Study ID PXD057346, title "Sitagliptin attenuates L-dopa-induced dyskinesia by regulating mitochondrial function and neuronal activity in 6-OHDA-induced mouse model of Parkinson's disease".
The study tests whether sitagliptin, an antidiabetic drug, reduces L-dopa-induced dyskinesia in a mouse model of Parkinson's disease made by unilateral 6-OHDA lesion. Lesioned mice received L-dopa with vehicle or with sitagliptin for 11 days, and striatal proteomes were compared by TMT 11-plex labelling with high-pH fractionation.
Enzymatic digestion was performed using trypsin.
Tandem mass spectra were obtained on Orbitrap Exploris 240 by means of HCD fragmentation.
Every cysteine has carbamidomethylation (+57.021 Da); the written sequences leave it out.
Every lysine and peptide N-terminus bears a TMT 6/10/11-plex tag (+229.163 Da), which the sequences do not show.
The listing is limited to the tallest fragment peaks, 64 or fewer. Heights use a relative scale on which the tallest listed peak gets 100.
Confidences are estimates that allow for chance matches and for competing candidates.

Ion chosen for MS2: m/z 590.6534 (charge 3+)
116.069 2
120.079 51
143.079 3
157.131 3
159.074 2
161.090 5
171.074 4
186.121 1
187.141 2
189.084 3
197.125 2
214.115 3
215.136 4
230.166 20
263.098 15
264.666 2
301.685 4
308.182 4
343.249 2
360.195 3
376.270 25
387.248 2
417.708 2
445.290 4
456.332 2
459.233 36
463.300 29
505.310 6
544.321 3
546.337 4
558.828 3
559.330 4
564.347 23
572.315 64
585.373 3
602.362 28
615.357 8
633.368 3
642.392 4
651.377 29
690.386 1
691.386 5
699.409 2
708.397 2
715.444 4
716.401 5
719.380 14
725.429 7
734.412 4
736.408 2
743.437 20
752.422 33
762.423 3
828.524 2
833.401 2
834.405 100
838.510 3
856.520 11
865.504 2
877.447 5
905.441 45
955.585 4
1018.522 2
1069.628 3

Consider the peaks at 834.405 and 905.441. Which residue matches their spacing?
Here the gap is 71.036, a match for alanine (A) with its residue mass of 71.037.

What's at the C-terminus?
Lysine (K).

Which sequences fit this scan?
* GGDLFDAITSTSK [near certain, 99%]

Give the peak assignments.
mz,ion
120.08,F immonium
161.09,internal TS-CO
171.07,internal TS-H2O
187.14,internal IT-CO
189.08,internal TS
197.13,internal IT-H2O
215.14,internal IT
230.17,tag ion
263.10,internal FD
376.27,y1
445.29,y2-H2O
459.23,b3
463.30,y2
544.32,a4
546.34,y3-H2O
564.35,y3
572.32,b4
633.37,y4-H2O
651.38,y4
691.39,a5
719.38,b5
734.41,y5-H2O
752.42,y5
834.41,b6
865.50,y6
877.45,a7
905.44,b7
1018.52,b8
Likely also present: LLEGTIVNVPEK (3+), giving b2 456.33, y2 505.31, b3 585.37, y3 602.36, b4 642.39, b5 743.44, b6 856.52, b7 955.59, b8 1069.63